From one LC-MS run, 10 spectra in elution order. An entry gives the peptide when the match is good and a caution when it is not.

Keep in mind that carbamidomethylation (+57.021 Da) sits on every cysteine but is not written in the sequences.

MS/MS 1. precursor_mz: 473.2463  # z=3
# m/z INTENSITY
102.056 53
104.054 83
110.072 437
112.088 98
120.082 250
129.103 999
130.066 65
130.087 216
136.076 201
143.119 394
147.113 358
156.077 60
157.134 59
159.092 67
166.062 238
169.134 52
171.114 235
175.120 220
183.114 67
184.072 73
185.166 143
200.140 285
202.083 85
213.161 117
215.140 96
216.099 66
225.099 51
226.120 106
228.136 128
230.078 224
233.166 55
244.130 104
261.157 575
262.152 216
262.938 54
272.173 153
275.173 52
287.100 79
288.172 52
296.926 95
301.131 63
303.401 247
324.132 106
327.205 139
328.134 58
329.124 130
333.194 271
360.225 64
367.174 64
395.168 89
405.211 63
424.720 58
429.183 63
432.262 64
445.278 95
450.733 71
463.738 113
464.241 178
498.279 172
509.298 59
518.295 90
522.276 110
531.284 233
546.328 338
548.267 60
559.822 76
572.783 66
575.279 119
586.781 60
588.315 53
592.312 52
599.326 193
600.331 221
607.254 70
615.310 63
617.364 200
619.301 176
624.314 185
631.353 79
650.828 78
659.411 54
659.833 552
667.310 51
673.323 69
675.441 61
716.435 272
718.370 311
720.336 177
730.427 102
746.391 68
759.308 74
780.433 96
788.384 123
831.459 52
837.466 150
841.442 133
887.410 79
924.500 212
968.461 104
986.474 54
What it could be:
1. VAGEHSGGYKVWK, very strong
Molecular formula: C65H96N18O18
Assignments: 102.056 is imm(E); 110.072 is imm(H); 129.103 is y1-H2O; 130.087 is y1-NH3; 136.076 is imm(Y); 143.119 is a2; 147.113 is y1; 159.092 is imm(W); 171.114 is b2; 184.072 is int. SGG-H2O; 200.140 is a3; 202.083 is int. SGG; 228.136 is b3; 272.173 is y4-NH3++; 324.132 is int. GEH; 333.194 is y2; 395.168 is int. AGEH; 432.262 is y3; 522.276 is y9-H2O++; 531.284 is y9++; 615.310 is y11-H2O++; 624.314 is y11++; 650.828 is y12-H2O++; 659.833 is y12++; 837.466 is y7; 924.500 is y8; 968.461 is b10-H2O; 986.474 is b10

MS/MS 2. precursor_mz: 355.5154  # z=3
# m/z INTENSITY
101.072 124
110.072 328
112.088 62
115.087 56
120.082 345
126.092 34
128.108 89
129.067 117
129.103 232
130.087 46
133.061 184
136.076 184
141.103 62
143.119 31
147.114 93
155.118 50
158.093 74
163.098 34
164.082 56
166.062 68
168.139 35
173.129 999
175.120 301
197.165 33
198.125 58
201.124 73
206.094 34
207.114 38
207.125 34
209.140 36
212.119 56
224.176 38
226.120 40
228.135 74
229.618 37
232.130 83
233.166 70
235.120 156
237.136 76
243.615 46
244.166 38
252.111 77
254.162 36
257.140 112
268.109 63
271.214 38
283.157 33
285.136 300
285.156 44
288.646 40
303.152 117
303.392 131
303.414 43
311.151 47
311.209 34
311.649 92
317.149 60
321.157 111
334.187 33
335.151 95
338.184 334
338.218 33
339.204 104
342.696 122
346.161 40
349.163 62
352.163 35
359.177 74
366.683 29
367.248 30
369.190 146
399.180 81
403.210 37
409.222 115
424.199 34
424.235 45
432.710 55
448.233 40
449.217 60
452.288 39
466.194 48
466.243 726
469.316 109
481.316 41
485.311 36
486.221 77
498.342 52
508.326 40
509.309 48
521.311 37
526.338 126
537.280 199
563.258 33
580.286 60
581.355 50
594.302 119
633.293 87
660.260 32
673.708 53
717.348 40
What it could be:
1. SLFHNPHVN, very strong
Molecular formula: C48H69N15O13
Assignments: 110.072 is imm(H); 120.082 is imm(F); 133.061 is y1; 173.129 is a2; 201.124 is b2; 232.130 is y2; 334.187 is int. PHV; 349.163 is int. HNP; 352.163 is y3-NH3; 359.177 is y6++; 369.190 is y3; 399.180 is int. FHN; 424.199 is y7-NH3++; 432.710 is y7++; 448.233 is y4-H2O; 449.217 is y4-NH3; 466.243 is y4; 486.221 is int. HNPH; 563.258 is y5-NH3; 580.286 is y5; 717.348 is y6

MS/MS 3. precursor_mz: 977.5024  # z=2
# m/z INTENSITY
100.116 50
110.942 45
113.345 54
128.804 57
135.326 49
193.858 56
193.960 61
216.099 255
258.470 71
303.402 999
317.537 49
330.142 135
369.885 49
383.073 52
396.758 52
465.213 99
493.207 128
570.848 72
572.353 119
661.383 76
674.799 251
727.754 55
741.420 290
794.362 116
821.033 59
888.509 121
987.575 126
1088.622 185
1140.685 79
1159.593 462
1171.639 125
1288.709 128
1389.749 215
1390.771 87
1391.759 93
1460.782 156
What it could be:
1. TNNYATEATVQVNRPFK at M+1, very strong
Molecular formula: C85H133N25O28
Assignments: 216.099 is b2; 330.142 is b3; 465.213 is a4; 493.207 is b4; 661.383 is y5; 888.509 is y7; 987.575 is y8; 1088.622 is y9; 1288.709 is y11; 1389.749 is y12; 1460.782 is y13

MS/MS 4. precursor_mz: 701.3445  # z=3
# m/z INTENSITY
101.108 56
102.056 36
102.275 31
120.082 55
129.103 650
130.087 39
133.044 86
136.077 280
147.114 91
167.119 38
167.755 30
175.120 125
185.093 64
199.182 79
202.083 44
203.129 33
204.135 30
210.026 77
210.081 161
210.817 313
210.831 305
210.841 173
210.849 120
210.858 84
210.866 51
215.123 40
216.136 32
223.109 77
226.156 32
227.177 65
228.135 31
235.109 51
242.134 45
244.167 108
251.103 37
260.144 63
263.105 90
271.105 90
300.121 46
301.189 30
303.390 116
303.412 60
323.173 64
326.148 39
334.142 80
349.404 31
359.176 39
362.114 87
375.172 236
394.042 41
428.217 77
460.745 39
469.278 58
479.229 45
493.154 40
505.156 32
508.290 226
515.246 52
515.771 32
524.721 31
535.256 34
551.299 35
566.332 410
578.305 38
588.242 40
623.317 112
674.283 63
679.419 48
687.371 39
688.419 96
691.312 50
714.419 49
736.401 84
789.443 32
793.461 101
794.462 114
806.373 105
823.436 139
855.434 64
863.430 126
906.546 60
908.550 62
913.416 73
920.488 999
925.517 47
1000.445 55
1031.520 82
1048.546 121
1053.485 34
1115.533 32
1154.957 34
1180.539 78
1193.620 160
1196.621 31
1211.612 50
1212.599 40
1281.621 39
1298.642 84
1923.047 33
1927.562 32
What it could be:
1. KMDPSDKSYQPSLDAYVR at M+2, very strong
Molecular formula: C91H142N24O31S
Assignments: 101.108 is a1; 136.077 is imm(Y); 175.120 is y1; 242.134 is b2-H2O; 260.144 is b2; 300.121 is int. DPS; 375.172 is b3; 428.217 is int. PSDK; 460.745 is y8++; 508.290 is y4; 515.246 is int. PSDKS; 515.771 is y9-H2O++; 623.317 is y5; 674.283 is b6; 736.401 is y6; 823.436 is y7; 863.430 is y15++; 920.488 is y8; 1031.520 is y9-NH3; 1048.546 is y9; 1180.539 is b10; 1211.612 is y10; 1281.621 is y11-NH3; 1298.642 is y11

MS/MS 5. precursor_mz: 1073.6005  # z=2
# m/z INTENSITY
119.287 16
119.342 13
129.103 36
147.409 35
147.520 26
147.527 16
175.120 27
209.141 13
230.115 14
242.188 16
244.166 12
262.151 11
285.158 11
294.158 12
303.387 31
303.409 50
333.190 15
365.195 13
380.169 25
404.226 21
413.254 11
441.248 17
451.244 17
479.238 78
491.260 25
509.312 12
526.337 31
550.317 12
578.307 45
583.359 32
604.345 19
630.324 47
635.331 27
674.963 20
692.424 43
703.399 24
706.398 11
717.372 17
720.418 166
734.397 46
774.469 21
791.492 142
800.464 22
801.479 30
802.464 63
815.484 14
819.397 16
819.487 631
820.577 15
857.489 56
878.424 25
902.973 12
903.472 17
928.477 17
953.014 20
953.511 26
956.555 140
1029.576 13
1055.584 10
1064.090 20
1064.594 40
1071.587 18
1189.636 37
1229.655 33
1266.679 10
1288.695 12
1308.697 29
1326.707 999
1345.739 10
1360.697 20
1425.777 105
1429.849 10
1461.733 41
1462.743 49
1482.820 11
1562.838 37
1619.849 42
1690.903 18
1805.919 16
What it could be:
1. LKVNAGHVPGTDVGPVISAASR at M+1, very strong
Molecular formula: C93H157N29O29
Assignments: 175.120 is y1; 230.115 is int. SAA; 242.188 is b2; 262.151 is y2; 285.158 is int. VNA; 294.158 is int. GHV; 333.190 is y3; 365.195 is int. AGHV; 380.169 is int. NAGH; 404.226 is y4; 413.254 is int. KVNA; 491.260 is y5; 509.312 is b5-NH3; 526.337 is b5; 578.307 is y12-NH3++; 583.359 is b6; 604.345 is y6; 692.424 is a7; 720.418 is b7; 791.492 is a8; 800.464 is y8; 801.479 is b8-H2O; 802.464 is b8-NH3; 819.487 is b8; 857.489 is y9; 902.973 is y19++; 903.472 is y19++ isotope; 956.555 is y10; 1064.090 is precursor-H2O++; 1064.594 is precursor-NH3++; 1071.587 is y11; 1189.636 is b12; 1229.655 is y13; 1288.695 is b13; 1308.697 is y14-H2O; 1326.707 is y14; 1345.739 is b14; 1425.777 is y15; 1562.838 is y16; 1619.849 is y17; 1690.903 is y18

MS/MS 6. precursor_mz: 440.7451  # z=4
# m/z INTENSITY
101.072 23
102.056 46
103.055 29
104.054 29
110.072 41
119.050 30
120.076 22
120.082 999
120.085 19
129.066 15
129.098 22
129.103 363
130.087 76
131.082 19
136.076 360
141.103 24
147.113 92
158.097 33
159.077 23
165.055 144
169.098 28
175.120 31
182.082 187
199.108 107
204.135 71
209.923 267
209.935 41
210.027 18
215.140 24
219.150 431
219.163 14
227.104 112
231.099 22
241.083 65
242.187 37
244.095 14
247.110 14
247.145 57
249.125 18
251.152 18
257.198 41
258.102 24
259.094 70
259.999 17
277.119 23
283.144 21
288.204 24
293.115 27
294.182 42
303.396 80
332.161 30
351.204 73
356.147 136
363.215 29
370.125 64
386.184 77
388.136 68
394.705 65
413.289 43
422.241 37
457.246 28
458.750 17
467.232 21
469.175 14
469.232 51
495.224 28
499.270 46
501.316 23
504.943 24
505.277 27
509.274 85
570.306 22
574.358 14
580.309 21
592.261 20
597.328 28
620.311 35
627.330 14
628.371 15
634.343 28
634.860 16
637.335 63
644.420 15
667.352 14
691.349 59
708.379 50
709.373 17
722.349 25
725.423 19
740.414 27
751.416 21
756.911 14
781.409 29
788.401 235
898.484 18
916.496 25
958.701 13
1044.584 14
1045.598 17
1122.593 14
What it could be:
1. FVPEEIKKPAYYFK at M+1, very strong
Molecular formula: C88H127N17O21
Assignments: 102.056 is imm(E); 120.082 is imm(F); 129.103 is y1-H2O; 130.087 is y1-NH3; 136.076 is imm(Y); 141.103 is int. PA-CO; 147.113 is y1; 169.098 is int. PA; 199.108 is int. PE-CO; 219.150 is a2; 227.104 is int. PE; 231.099 is int. EE-CO; 241.083 is int. EE-H2O; 242.187 is int. IK; 247.145 is b2; 257.198 is int. KK; 259.094 is int. EE; 294.182 is y2; 332.161 is int. PAY; 356.147 is int. PEE; 394.705 is y6++; 422.241 is b7++; 457.246 is y3; 458.750 is y7++; 469.232 is int. PEEI; 495.224 is int. PAYY; 504.943 is y12+++; 505.277 is y12+++ isotope; 597.328 is int. PEEIK; 620.311 is y4; 634.860 is y10-H2O++; 691.349 is y5; 708.379 is y11++; 725.423 is int. PEEIKK; 756.911 is y12++; 788.401 is y6; 916.496 is y7; 1044.584 is y8

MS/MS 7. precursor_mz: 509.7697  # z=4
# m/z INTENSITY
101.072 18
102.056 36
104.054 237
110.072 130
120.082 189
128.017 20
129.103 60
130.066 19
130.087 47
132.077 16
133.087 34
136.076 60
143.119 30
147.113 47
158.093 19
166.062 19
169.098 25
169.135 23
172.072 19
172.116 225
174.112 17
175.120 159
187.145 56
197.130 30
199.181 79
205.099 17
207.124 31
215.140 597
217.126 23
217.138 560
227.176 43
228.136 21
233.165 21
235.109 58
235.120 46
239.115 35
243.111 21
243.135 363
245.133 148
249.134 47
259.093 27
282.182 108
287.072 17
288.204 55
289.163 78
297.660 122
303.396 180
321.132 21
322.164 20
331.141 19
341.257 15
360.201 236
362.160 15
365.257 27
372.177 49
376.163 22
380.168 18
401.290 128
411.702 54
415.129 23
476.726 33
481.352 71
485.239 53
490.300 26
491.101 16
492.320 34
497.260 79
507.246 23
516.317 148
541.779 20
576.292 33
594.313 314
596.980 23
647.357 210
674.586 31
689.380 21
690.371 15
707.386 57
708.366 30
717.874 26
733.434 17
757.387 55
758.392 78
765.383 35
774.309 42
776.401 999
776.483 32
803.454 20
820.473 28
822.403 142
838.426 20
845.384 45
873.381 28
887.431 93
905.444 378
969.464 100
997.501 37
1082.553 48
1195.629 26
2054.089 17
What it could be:
1. MLINQHTLLFGGNPHAGGR at M+3, weak
2. MLIN[Deamidated]QHTLLFGGNPHAGGR at M+2, very weak
3. MLINQ[Deamidated]HTLLFGGNPHAGGR at M+2, very weak
Assignments (first sequence): 101.072 is imm(Q); 104.054 is imm(M); 110.072 is imm(H); 120.082 is imm(F); 158.093 is y1-NH3; 175.120 is y1; 217.138 is a2; 245.133 is b2; 249.134 is y5++; 289.163 is y3; 297.660 is y6++; 360.201 is y4; 376.163 is int. FGGN; 380.168 is int. NQH; 411.702 is y9++; 476.726 is y10-NH3++; 485.239 is y10++; 497.260 is y5; 541.779 is y11++; 594.313 is y6; 596.980 is y17+++; 765.383 is y8; 822.403 is y9; 838.426 is b7; 969.464 is y10; 1082.553 is y11; 1195.629 is y12

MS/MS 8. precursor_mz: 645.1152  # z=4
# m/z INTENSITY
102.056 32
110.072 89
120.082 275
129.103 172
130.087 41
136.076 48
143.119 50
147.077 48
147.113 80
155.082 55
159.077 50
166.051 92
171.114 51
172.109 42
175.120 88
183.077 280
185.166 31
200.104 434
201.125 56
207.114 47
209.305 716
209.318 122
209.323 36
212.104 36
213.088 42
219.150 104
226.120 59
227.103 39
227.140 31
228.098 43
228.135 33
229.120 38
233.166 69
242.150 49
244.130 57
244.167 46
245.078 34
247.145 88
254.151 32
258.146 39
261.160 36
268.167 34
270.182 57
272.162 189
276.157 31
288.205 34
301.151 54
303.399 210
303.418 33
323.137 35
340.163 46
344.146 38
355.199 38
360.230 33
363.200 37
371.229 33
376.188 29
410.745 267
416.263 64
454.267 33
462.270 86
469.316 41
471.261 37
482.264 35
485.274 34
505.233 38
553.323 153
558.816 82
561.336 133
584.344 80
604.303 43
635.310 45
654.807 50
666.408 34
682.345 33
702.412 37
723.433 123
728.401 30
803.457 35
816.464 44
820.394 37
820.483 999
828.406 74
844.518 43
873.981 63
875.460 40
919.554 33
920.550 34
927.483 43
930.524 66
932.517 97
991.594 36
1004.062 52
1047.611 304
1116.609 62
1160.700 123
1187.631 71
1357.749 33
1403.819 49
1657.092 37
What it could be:
1. AQTGIVFLDEVDKIGAVPGIHQLR at M+1, very strong
Molecular formula: C116H190N32O34
Assignments: 102.056 is imm(E); 110.072 is imm(H); 120.082 is imm(F); 143.119 is int. GI-CO; 155.082 is int. PG; 159.077 is int. TG; 171.114 is int. GI; 172.109 is a2; 175.120 is y1; 183.077 is b2-NH3; 200.104 is b2; 201.125 is int. LD-CO; 219.150 is int. VF-CO; 228.135 is int. GAV; 229.120 is int. LD; 233.166 is int. FL-CO; 242.150 is int. QL; 244.130 is int. DK; 245.078 is int. DE; 247.145 is int. VF; 254.151 is int. VPG; 261.160 is int. FL; 268.167 is int. AVP; 270.182 is int. GIV; 272.162 is int. TGI; 288.205 is y2; 301.151 is b3; 340.163 is b4-H2O; 344.146 is int. DEV; 360.230 is int. IVF; 371.229 is int. TGIV; 376.188 is int. FLD; 410.745 is y7++; 416.263 is y3; 471.261 is b5; 505.233 is int. FLDE; 553.323 is y4; 666.408 is y5; 702.412 is y13++; 723.433 is y6; 803.457 is y7-NH3; 816.464 is y15++; 820.483 is y7; 873.981 is y16++; 919.554 is y8; 920.550 is y8 isotope; 930.524 is y17++; 1004.062 is y18++; 1047.611 is y10; 1160.700 is y11; 1403.819 is y13

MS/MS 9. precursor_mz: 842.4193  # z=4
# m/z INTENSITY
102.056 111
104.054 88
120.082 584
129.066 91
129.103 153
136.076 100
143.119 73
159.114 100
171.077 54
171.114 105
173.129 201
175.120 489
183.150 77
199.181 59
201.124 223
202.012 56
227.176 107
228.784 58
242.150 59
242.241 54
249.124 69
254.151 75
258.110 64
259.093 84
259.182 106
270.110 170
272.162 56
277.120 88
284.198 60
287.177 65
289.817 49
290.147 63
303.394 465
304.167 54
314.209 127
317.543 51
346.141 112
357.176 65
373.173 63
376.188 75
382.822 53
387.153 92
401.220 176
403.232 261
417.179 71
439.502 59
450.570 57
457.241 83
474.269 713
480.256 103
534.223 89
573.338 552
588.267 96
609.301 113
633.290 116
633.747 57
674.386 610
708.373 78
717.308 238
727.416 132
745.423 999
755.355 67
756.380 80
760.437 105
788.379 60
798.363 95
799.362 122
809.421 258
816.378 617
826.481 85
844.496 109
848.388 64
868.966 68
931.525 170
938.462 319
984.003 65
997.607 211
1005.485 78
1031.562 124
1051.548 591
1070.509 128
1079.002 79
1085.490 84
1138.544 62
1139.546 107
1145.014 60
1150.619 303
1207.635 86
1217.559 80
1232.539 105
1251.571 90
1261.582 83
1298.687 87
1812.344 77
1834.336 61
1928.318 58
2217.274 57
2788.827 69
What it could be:
1. DKESQEVPGDFMNTINHLTFESVATVALDR at M+3, strong
Molecular formula: C145H227N39O51S
Assignments: 102.056 is imm(E); 104.054 is imm(M); 120.082 is imm(F); 143.119 is int. VA-CO; 171.114 is int. VA; 173.129 is int. TV-CO; 175.120 is y1; 201.124 is int. TV; 249.124 is int. TF; 254.151 is int. VPG; 258.110 is int. QE; 270.110 is int. PGD; 272.162 is int. VAT; 277.120 is int. FE; 284.198 is int. VAL; 290.147 is y2; 357.176 is int. QEV; 373.173 is b3; 403.232 is y3; 417.179 is int. PGDF; 457.241 is y4-NH3; 474.269 is y4; 573.338 is y5; 588.267 is b5; 674.386 is y6; 717.308 is b6; 727.416 is y7-H2O; 745.423 is y7; 788.379 is a7; 798.363 is b7-H2O; 799.362 is b7-H2O isotope; 816.378 is b7; 826.481 is y8-H2O; 844.496 is y8; 931.525 is y9; 1079.002 is b19++; 1085.490 is b10; 1207.635 is y11; 1232.539 is b11; 1251.571 is b22-H2O++

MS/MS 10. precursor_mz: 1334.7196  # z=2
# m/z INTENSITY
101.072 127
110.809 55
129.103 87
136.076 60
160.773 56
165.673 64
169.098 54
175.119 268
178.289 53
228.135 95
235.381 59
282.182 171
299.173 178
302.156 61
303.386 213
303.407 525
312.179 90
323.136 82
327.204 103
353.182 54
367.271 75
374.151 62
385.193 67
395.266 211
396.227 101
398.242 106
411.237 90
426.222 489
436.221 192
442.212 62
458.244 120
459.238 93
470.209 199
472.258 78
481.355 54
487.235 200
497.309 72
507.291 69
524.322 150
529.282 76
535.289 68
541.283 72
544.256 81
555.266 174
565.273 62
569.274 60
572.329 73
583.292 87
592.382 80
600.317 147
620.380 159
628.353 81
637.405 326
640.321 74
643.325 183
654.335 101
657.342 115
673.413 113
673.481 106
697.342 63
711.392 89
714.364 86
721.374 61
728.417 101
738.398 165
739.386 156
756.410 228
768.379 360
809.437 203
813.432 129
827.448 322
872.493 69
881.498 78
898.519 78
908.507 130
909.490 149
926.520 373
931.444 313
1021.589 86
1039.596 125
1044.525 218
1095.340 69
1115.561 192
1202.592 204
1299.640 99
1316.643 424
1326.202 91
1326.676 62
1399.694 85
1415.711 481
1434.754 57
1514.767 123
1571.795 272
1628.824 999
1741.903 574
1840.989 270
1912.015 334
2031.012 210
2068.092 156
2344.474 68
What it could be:
1. IGQMGLGVAVLGGVVNSALYNVEGGHR at M+1, very strong
Molecular formula: C116H191N35O35S
Assignments: 101.072 is imm(Q); 136.076 is imm(Y); 175.119 is y1; 228.135 is int. GLG; 299.173 is b3; 302.156 is int. MGL; 312.179 is y2; 327.204 is int. GLGV; 374.151 is int. GQMG; 426.222 is y4; 459.238 is a5; 470.209 is b5-NH3; 487.235 is b5; 555.266 is y5; 572.329 is a6; 583.292 is b6-NH3; 600.317 is b6; 640.321 is b7-NH3; 654.335 is y6; 657.342 is b7; 728.417 is a8; 738.398 is b8-H2O; 739.386 is b8-NH3; 756.410 is b8; 768.379 is y7; 809.437 is b9-H2O; 827.448 is b9; 898.519 is a10; 908.507 is b10-H2O; 909.490 is b10-NH3; 926.520 is b10; 931.444 is y8; 1021.589 is b11-H2O; 1039.596 is b11; 1044.525 is y9; 1115.561 is y10; 1202.592 is y11; 1316.643 is y12; 1415.711 is y13; 1514.767 is y14; 1571.795 is y15; 1628.824 is y16; 1741.903 is y17; 1840.989 is y18; 1912.015 is y19; 2068.092 is y21

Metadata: The sample analysed here came from Drosophila melanogaster. The proteins underwent trypsin digestion. Dissociation method: HCD.